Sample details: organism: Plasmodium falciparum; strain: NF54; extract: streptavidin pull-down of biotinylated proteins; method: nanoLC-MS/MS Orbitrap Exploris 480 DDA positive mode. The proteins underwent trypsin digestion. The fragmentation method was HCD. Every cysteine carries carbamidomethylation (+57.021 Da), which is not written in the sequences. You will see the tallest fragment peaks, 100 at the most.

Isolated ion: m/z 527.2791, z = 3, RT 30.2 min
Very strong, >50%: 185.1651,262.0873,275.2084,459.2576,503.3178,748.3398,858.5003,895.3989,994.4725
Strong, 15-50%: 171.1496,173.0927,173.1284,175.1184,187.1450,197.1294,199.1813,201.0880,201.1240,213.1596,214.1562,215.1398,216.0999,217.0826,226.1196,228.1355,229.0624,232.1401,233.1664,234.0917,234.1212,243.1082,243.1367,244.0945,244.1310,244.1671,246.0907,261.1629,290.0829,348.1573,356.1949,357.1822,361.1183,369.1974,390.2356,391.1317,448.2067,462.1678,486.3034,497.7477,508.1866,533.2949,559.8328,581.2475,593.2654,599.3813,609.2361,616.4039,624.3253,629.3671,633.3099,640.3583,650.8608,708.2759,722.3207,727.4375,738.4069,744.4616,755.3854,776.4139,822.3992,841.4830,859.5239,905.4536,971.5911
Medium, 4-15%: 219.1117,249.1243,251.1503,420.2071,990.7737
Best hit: TCEAFINQIIDKK
Est. probability: 99%
Molecular formula: C69H114N18O22S
Matched intensity: 35%
Cleavages seen: 10 of 12
Precursor neutral mass: 1578.815 Da
Stretches of unproven order: T1-C2
Peak identities:
  234.0917 a2
  262.0873 b2
  275.2084 y2
  348.1573 internal EAF
  356.1949 internal INQ
  361.1183 internal CEA
  390.2356 y3
  391.1317 b3
  462.1678 b4
  486.3034 y8^2
  503.3178 y4
  508.1866 internal CEAF
  559.8328 y9^2
  599.3813 y5-NH3
  609.2361 b5
  616.4039 y5
  650.8608 y11-H2O^2
  722.3207 b6
  727.4375 y6-NH3
  744.4616 y6
  841.4830 y7-NH3
  858.5003 y7
  971.5911 y8